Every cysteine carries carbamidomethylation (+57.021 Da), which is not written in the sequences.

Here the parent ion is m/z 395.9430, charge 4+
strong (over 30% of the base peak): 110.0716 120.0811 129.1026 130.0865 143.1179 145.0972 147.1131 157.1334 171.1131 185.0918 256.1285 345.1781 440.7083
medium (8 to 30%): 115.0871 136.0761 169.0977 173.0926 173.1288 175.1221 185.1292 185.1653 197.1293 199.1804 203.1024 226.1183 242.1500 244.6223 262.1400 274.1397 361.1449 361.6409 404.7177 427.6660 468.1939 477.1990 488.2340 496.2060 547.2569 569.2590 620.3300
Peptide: TTAAVALVDVNPEDK with a calcium ion in place of two protons (+37.947 Da); the site is not settled - 0.90
Species: Caenorhabditis elegans | Observed mass: 1579.743 Da
Fragment ions:
129.10 → y1-H2O+
130.09 → y1-NH3+
147.11 → y1+
185.09 → b2-H2O+
203.10 → b2+
242.15 → internal AAV
244.62 → y4++
256.13 → b3-H2O+
262.14 → y2+
274.14 → b3+
345.18 → b4+
427.67 → y7++
468.19 → y8-H2O++
477.20 → y8++
488.23 → y4+
569.26 → y10++

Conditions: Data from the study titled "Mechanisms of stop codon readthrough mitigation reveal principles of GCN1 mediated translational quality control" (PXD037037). The study's record names Caenorhabditis elegans and Homo sapiens. Proteins were digested with trypsin. Note that the data were acquired on Q Exactive HF with HCD fragmentation.